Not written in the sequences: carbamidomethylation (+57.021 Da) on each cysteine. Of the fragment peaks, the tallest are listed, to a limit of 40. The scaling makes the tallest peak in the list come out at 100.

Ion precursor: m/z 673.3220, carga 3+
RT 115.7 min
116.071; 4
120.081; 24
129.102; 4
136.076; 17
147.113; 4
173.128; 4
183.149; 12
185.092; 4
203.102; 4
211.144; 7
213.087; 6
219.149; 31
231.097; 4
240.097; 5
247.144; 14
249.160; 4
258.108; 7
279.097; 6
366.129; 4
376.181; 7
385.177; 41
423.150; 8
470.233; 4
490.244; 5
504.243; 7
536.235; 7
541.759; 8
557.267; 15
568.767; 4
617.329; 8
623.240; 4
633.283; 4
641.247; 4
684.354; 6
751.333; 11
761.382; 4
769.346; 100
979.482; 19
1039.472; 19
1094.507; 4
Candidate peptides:
  FVEQLGSYDPLPN[Deamidated]SHGEK (99%)
Modifications: deamidation on N13
Formula: C90H132N22O31
Calculated mass: 2016.9429 Da
Mass error: +0.6 ppm
Backbone bonds with an ion: 10 of 17
Source protein: Small ribosomal subunit protein bS16m (MRPS16, Q9Y3D3)
Location: 47-64
Taxon: Homo sapiens
Precursor neutral mass: 2016.944 Da
Peak identities: 120.081 F immonium; 129.102 y1-18; 136.076 Y immonium; 147.113 y1; 183.149 int PL-28; 185.092 int DP-28; 211.144 int PL; 213.087 int DP; 219.149 a2; 240.097 int EQ-18; 247.144 b2; 258.108 int EQ; 279.097 int YD; 366.129 int SYD; 385.177 y7^2; 423.150 int GSYD; 470.233 y4; 490.244 y9^2; 504.243 b4; 557.267 y5; 617.329 b5; 623.240 int PN[Deamidated]SHGE; 751.333 y7-18; 761.382 b7; 769.346 y7; 979.482 y9; 1039.472 b9; 1094.507 y10

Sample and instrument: Sample from Homo sapiens. Peptides were produced with trypsin as the protease. The fragments were produced by HCD.